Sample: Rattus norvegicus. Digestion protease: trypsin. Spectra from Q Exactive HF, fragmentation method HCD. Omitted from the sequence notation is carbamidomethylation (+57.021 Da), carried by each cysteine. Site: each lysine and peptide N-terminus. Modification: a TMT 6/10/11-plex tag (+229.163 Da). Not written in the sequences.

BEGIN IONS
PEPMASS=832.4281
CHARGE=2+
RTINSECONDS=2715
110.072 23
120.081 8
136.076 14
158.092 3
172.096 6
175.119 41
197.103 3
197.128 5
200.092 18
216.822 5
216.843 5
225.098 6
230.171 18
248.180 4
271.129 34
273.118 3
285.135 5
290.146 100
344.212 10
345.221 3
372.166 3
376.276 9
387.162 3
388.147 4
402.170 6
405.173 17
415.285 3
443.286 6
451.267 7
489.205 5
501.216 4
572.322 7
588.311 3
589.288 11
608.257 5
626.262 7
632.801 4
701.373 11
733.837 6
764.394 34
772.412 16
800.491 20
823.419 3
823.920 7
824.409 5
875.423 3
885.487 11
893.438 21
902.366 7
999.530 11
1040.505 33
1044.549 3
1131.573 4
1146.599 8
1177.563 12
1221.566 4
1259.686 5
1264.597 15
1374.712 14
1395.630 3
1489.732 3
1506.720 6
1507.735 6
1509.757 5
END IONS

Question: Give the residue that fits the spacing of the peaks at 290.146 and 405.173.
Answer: The step is 115.027; asparagine (N) with deamidation has residue mass 115.027 and matches it.

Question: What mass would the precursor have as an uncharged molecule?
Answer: 1662.842 Da. Working: subtract the proton mass 1.00728 from the m/z, then multiply by 2.

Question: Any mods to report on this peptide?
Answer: Yes, list deamidation on N10.

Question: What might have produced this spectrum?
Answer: NVEEAINFIN[Deamidated]DR - 0.99

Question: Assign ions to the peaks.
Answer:
y2: 290.146
y1: 175.119
intact tag: 230.171
y3: 405.173
b5: 772.412
b10: 1374.712
b6: 885.487
b4: 701.373
b7: 999.530
b1: 344.212
Imm-F: 120.081
b8: 1146.599
b3: 572.322
p-17^2: 823.920
b2: 443.286
b9: 1259.686
y10: 1221.566
y3-17: 388.147
b11: 1489.732
y1-17: 158.092
a2: 415.285
p-18^2: 823.419
y7-17: 875.423
y2-17: 273.118
y3-18: 387.162

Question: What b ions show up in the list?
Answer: b1, b2, b3, b4, b5, b6, b7, b8, b9, b10 and b11.

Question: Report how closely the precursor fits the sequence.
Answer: A theoretical m/z of 832.4281 puts the error at 0.0 ppm.